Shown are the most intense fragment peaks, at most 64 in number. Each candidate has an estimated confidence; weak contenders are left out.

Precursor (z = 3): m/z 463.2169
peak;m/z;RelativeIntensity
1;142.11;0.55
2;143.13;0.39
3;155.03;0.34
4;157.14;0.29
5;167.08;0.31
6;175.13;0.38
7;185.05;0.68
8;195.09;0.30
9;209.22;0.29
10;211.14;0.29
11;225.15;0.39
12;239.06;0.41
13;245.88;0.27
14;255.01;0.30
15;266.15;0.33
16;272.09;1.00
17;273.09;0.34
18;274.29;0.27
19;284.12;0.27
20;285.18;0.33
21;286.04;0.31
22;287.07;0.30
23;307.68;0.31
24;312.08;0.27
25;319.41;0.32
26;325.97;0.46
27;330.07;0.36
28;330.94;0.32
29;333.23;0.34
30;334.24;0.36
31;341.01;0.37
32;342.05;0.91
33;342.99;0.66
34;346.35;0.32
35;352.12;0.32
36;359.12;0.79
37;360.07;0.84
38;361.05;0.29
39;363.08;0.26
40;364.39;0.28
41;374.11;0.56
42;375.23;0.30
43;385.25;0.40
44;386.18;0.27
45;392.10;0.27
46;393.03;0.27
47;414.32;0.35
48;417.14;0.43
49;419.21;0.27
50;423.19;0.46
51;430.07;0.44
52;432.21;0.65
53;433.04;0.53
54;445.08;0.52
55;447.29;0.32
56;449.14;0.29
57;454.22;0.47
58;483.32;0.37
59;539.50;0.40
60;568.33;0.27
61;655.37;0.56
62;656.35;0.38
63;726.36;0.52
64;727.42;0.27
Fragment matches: 175.13 [y(1)], 272.09 [y(2)], 385.25 [y(3)], 157.14 [y(1)-18], 454.22 [y(4)-98], 568.33 [y(5)-98], 185.05 [a(2)]
Assignment: DPLTHASNS(+79.97)LPR, possible; DPLTHAS(+79.97)NSLPR, unlikely; DPLT(+79.97)HASNSLPR, unlikely
Source protein: Spastin (Spast, Q9QYY8) | Protein's organism: Mus musculus | Precursor neutral mass: 1386.629 Da

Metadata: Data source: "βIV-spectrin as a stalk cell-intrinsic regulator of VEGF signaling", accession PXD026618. Source organism: Mus musculus. The sample: material: endothelial cells; extract: phosphopeptide enrichment, Fe-NTA. What were the spectra measured on? Orbitrap Fusion Lumos. Fragment m/z values are accurate only to about 0.5.